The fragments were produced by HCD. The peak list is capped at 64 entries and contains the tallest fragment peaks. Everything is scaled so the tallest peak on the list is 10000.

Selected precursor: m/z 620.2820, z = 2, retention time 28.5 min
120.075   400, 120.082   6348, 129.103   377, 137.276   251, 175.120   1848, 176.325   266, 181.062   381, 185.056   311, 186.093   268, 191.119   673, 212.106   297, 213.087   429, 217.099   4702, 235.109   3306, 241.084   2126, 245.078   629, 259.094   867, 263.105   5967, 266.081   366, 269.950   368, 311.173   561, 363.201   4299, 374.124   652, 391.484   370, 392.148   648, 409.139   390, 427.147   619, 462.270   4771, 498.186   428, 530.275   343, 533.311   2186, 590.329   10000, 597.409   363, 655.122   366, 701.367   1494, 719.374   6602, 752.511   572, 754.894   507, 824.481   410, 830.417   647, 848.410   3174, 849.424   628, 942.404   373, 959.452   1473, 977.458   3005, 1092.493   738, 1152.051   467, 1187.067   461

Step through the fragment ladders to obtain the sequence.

The precursor's neutral mass is 1238.549 Da, given m/z 620.2820 and charge 2+.

Series: y; read from: C-terminus; start: water plus a proton (19.018):
y1 175.120: +156.102 = R
y3 363.201: +188.081 = a gap, perhaps G + M, or S + T
y4 462.270: +99.069 = V
y5 533.311: +71.041 = A
y6 590.329: +57.018 = G
y7 719.374: +129.045 = E
y8 848.410: +129.036 = E
y9 977.458: +129.048 = E
y10 1092.493: +115.035 = D
From the final y ion to the whole peptide (MH+): 147.06 = F

b ladder from the N-terminus, baseline proton = 1.007:
b2 263.105: +262.098 = a gap, perhaps D + F, or M + M
b3 392.148: +129.043 = E

These singly charged ions give only part of the sequence: FDEEEGAV(188.081 Da)R.

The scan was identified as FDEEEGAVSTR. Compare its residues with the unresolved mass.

ST accounts for the 188.081 gap (calc. 188.080).
Peptide mass: 1238.542 Da (calculated).

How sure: 99%
Annotated peaks:
- y6, 590.329
- y7, 719.374
- immonium F, 120.082
- b2, 263.105
- y4, 462.270
- y3, 363.201
- a2, 235.109
- y8, 848.410
- y9, 977.458
- y5, 533.311
- int(EE-H2O), 241.084
- y1, 175.120
- y7-H2O, 701.367
- y9-H2O, 959.452
- int(EE), 259.094
- y10, 1092.493
- int(DEE), 374.124
- b3, 392.148
- int(DE), 245.078